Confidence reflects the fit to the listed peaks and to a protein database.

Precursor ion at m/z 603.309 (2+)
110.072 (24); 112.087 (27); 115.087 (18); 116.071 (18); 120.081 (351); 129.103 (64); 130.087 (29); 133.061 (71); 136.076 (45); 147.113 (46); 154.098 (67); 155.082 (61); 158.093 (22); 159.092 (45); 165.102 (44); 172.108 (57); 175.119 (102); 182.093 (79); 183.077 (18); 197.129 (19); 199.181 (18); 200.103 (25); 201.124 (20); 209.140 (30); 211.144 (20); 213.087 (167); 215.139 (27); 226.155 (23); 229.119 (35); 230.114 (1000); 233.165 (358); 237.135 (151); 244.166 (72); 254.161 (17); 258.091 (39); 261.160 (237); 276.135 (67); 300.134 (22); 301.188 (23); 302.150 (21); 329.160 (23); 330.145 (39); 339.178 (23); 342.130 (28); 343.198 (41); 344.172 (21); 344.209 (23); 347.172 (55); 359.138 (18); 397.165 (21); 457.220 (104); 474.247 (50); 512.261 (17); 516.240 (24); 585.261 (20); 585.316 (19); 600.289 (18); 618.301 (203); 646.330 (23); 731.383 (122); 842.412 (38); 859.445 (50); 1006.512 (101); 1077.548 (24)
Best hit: QM(ox)KALRDGDR
Probability correct: 98%
Competing matches: none
Mods: oxidation on M2 | Bonds covered: 5 of 9 | Protein match: Thyroid peroxidase (Tpo, P35419) | Organism: Mus musculus | Order not fixed by the main ion series: M2-A4, R6-D7, G8-D9
Peaks accounted for: y1 = 175.12 | y3 = 347.17 | y5 = 618.30 | y6 = 731.38 | y9 = 1077.55 | b7 = 859.45 | y1-NH3 = 158.09 | y3-H2O = 329.16 | y3-NH3 = 330.15 | y5-H2O = 600.29 | b2-H2O = 258.09 | b4-H2O = 457.22 | b7-NH3 = 842.41 | imm. R-NH3 = 112.09

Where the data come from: Species: Mus musculus. AT2 cells isolated, proteins extracted by MPLEx, reduced, alkylated, trypsin digested, C18 desalted; nanoLC (70 cm C18) on Q Exactive HF-X, data-dependent HCD, label-free. Conditions of this sample: strain: C57BL/6J; material: isolated lung alveolar type 2 cells; genotype: wild type (WT/CreERT). For digestion, trypsin was used. How were the ions fragmented? By HCD.